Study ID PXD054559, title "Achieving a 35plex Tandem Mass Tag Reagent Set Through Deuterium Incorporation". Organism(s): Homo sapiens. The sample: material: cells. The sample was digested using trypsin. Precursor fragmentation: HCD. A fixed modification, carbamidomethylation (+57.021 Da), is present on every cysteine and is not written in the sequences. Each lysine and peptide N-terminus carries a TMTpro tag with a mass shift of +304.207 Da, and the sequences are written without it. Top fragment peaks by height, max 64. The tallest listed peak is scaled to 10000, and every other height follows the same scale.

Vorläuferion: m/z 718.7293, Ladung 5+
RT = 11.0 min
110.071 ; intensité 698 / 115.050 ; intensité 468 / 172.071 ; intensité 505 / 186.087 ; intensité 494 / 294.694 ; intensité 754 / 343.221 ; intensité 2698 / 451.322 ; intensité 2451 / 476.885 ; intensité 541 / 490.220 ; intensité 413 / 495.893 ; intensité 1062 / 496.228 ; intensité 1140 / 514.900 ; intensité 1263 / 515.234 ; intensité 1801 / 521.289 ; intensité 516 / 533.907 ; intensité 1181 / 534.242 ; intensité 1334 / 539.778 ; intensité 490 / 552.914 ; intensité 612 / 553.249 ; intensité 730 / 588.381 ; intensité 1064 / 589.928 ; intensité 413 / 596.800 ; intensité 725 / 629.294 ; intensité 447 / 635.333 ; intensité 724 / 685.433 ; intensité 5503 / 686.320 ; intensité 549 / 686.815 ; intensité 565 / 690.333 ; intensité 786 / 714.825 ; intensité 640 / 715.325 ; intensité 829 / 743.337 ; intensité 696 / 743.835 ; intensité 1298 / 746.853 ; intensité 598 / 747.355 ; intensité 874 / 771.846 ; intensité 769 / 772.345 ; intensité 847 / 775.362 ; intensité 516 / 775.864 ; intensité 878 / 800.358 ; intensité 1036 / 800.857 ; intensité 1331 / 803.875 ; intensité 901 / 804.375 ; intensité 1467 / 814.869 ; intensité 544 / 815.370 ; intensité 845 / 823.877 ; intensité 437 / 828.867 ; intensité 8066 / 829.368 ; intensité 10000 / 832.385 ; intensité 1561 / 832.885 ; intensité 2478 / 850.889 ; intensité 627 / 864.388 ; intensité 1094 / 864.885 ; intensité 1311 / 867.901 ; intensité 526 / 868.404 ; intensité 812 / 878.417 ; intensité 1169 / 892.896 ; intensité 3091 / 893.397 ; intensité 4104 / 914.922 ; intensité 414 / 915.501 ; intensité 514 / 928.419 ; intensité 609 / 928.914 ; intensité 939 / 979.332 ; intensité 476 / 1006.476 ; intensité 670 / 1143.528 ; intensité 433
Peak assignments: 451.322 y1, 588.381 y2, 294.694 y2++, 685.433 y3, 343.221 y3++, 539.778 y6++, 596.800 y7++, 746.853 y11++, 775.362 y12++, 803.875 y13++, 832.385 y14++, 867.901 y15++, 521.289 b2, 635.333 b3, 878.417 b6, 1006.476 b7, 1143.528 b8, 629.294 b10++, 686.320 b12++, 714.825 b13++, 743.337 b14++, 771.846 b15++, 800.358 b16++, 828.867 b17++, 864.388 b18++, 892.896 b19++, 928.419 b20++, 823.877 y14-NH3++, 715.325 precursor-NH3^5, 115.050 internal GG, 172.071 internal GGG, 186.087 internal NA, 110.071 imm. H, 686.815 b12++ M+1, 747.355 y11++ M+1, 772.345 b15++ M+1, 775.864 y12++ M+1, 800.857 b16++ M+1, 804.375 y13++ M+1, 829.368 b17++ M+1, 832.885 y14++ M+1, 864.885 b18++ M+1, 868.404 y15++ M+1, 893.397 b19++ M+1, 928.914 b20++ M+1
Best hit: TDNAGDQHGGGGGGGGGAGAAGGGGGGENYDDPHK
Est. probability: 99%
Modified residues: only the fixed ones | Theoretical neutral mass: 3588.6096 Da | Error: +0.2 ppm | Matched intensity: 81% | Protein: Heterogeneous nuclear ribonucleoprotein L (HNRNPL, P14866) | Protein's organism: Homo sapiens | Measured neutral mass: 3588.610 Da